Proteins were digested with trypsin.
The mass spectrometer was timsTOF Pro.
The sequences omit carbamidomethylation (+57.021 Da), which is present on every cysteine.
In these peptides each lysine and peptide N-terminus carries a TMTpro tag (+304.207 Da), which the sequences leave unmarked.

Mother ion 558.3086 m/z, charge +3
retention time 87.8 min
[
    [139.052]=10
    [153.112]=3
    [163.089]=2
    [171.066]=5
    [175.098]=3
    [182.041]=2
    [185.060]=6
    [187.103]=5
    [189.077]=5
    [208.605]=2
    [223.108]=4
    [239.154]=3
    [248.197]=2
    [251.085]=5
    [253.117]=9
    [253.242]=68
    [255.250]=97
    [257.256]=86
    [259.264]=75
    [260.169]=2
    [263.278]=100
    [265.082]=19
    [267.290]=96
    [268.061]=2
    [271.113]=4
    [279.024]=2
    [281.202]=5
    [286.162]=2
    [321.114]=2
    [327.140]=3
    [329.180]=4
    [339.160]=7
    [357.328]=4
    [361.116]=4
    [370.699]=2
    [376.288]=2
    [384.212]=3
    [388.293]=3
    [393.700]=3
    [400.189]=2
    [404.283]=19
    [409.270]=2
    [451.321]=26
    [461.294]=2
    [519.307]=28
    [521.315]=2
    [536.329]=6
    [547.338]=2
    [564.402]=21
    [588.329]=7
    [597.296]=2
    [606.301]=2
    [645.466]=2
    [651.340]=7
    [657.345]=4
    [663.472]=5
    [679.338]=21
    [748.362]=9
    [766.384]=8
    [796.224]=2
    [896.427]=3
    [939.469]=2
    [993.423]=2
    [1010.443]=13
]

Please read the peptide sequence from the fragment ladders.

Precursor m/z 558.3086 at 3+ works out to 1671.904 Da neutral mass.

y series, reading in from the C-terminus, initial value water plus a proton (19.018):
y1 451.321: +432.303 = K(+304.21)
y2 564.402: +113.081 = L/I
y3 663.472: +99.070 = V
From the last y ion up to MH+: 1009.44 = unidentified residues

b ladder (N-terminus first), start = proton (1.007):
b1 404.283: +403.276 = V with the terminal +304.21
b2 519.307: +115.024 = D
b3 679.338: +160.031 = C(+57.02)
b4 766.384: +87.046 = S
b6 1010.443: +244.059 = a gap that could be D + E
Subtract the last b ion from the whole peptide (MH+, less water): 644.46 = unidentified residues

Combined: VDCS(244.059 Da)VLK. These steps give only the mass of each gap. Read L as L or I.

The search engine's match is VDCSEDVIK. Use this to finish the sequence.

244.059 Da is ED, whose residues add up to 244.070.
The peptide's calculated mass is 1671.900 Da.

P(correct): 99%
Peak assignments: 376.29 is a1; 404.28 is b1; 451.32 is y1; 519.31 is b2; 564.40 is y2; 645.47 is y3-H2O; 651.34 is a3; 663.47 is y3; 679.34 is b3; 748.36 is b4-H2O; 766.38 is b4; 1010.44 is b6